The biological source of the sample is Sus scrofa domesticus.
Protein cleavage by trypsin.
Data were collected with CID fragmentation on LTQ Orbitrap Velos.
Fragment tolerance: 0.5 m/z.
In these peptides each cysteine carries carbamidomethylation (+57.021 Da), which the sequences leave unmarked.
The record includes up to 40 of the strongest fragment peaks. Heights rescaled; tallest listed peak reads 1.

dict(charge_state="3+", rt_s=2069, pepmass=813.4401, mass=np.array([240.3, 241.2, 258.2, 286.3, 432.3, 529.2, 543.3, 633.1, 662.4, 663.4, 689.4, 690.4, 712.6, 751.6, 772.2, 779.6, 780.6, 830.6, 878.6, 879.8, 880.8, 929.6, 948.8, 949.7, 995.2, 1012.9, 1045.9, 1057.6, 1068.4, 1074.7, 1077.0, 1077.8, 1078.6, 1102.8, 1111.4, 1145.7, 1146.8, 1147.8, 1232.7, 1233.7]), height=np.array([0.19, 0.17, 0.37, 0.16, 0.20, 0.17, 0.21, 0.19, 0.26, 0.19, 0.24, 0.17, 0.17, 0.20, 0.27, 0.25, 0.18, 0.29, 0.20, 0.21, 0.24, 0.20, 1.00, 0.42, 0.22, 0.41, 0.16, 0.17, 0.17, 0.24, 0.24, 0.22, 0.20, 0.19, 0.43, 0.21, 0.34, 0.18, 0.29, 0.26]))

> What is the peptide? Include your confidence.
WVEKHVVQSISAQQEKETIAK (99%)

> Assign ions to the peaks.
a(2): 258.2
b(2): 286.3
y(4): 432.3
b(4): 543.3
y(17)(3+): 633.1
b(5)-18: 662.4
y(6): 689.4
y(20)(3+) or a(6): 751.6
y(14)-18(2+): 772.2
b(6): 779.6
y(15)(2+): 830.6
b(7): 878.6
y(8)-17: 929.6
y(17)(2+): 948.8
b(17)-18(2+): 995.2
y(18)(2+): 1012.9
b(18)-18(2+): 1045.9
y(9)-17: 1057.6
y(19)-18(2+): 1068.4
y(9): 1074.7
y(19)(2+): 1077.0
b(19)(2+): 1111.4
y(10): 1145.7
b(20)(2+): 1146.8
y(11): 1232.7
y(11) 13C: 1233.7